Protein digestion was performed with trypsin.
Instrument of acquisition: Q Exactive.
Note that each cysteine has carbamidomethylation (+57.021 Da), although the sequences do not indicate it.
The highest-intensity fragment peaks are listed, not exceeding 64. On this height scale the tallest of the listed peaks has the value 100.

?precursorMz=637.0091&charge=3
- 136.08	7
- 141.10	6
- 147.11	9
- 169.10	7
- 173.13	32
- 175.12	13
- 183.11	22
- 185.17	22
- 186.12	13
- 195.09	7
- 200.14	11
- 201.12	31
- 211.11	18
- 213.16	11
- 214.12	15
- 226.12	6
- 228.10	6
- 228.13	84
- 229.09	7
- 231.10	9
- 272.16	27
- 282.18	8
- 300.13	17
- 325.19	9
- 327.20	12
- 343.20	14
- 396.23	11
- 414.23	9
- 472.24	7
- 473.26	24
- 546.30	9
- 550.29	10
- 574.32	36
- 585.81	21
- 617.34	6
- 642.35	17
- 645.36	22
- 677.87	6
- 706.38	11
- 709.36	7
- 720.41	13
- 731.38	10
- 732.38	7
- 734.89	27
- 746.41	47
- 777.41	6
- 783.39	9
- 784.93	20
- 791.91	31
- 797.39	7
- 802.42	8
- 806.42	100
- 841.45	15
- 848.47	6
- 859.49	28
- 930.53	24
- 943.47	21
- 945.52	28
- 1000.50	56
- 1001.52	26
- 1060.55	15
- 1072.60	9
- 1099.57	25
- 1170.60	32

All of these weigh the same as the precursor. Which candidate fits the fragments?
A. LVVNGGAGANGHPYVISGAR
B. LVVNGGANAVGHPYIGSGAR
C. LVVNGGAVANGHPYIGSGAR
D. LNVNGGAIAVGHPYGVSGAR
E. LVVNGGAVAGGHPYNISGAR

D, sequence LNVNGGAIAVGHPYGVSGAR. Totals of matched b and y ions: 4 for A, 2 for B, 2 for C, 19 for D and 3 for E.

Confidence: 0.99
Marked peaks:
* 136.08 = immonium Y
* 175.12 = y1
* 186.12 = internal NV-CO
* 195.09 = internal GH
* 200.14 = a2
* 211.11 = b2-NH3
* 214.12 = internal NV
* 228.13 = b2
* 229.09 = internal NGG
* 300.13 = internal NGGA
* 327.20 = b3
* 472.24 = y9^2+
* 546.30 = y6
* 550.29 = y11^2+
* 585.81 = y12^2+
* 642.35 = y13^2+
* 677.87 = y14^2+
* 706.38 = y15^2+
* 709.36 = y7
* 734.89 = y16^2+
* 783.39 = y17-NH3^2+
* 791.91 = y17^2+
* 806.42 = y8
* 841.45 = y18^2+
* 943.47 = y9
* 1000.50 = y10
* 1099.57 = y11
* 1170.60 = y12